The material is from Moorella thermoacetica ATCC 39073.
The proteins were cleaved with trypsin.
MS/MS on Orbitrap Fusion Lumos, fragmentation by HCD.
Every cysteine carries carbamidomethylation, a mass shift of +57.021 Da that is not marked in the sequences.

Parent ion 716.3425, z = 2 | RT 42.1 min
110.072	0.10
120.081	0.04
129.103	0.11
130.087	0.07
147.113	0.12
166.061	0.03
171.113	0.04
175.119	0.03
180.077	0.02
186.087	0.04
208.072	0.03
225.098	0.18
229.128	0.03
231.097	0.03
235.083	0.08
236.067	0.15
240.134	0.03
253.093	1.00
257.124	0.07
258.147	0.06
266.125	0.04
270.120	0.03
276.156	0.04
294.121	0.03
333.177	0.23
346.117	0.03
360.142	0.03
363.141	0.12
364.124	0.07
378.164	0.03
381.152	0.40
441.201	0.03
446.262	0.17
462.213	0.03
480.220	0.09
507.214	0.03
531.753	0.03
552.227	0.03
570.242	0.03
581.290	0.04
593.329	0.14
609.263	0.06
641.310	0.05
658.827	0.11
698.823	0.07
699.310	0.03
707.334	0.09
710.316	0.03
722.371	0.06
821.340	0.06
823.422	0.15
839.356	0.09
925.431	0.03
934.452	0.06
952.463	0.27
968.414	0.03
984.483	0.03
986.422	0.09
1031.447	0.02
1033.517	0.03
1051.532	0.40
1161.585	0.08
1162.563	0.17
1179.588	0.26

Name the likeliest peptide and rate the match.
1. DHQVETEFLGEK, 99%

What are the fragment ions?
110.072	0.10 Imm-H
120.081	0.04 Imm-F
129.103	0.11 y1-H2O
130.087	0.07 y1-NH3
147.113	0.12 y1
166.061	0.03 none
171.113	0.04 int(LG)
175.119	0.03 none
180.077	0.02 none
186.087	0.04 none
208.072	0.03 none
225.098	0.18 a2
229.128	0.03 none
231.097	0.03 int(ET)
235.083	0.08 b2-H2O
236.067	0.15 none
240.134	0.03 none
253.093	1.00 b2
257.124	0.07 none
258.147	0.06 y2-H2O
266.125	0.04 int(HQ)
270.120	0.03 none
276.156	0.04 y2
294.121	0.03 none
333.177	0.23 y3
346.117	0.03 none
360.142	0.03 int(ETE)
363.141	0.12 b3-H2O
364.124	0.07 b3-NH3
378.164	0.03 int(TEF)
381.152	0.40 b3
441.201	0.03 none
446.262	0.17 y4
462.213	0.03 b4-H2O
480.220	0.09 b4
507.214	0.03 none
531.753	0.03 none
552.227	0.03 none
570.242	0.03 none
581.290	0.04 y10-H2O^2
593.329	0.14 y5
609.263	0.06 b5
641.310	0.05 none
658.827	0.11 y11^2
698.823	0.07 none
699.310	0.03 none
707.334	0.09 p-H2O^2
710.316	0.03 b6
722.371	0.06 y6
821.340	0.06 b7-H2O
823.422	0.15 y7
839.356	0.09 b7
925.431	0.03 none
934.452	0.06 y8-H2O
952.463	0.27 y8
968.414	0.03 b8-H2O
984.483	0.03 none
986.422	0.09 b8
1031.447	0.02 none
1033.517	0.03 y9-H2O
1051.532	0.40 y9
1161.585	0.08 y10-H2O
1162.563	0.17 y10-NH3
1179.588	0.26 y10

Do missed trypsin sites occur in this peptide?
No site was missed.

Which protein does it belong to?
Quinate 5-dehydrogenase (Moth_0149, Q2RM52), residues 15 to 26; number of other genes with the same peptide: 3.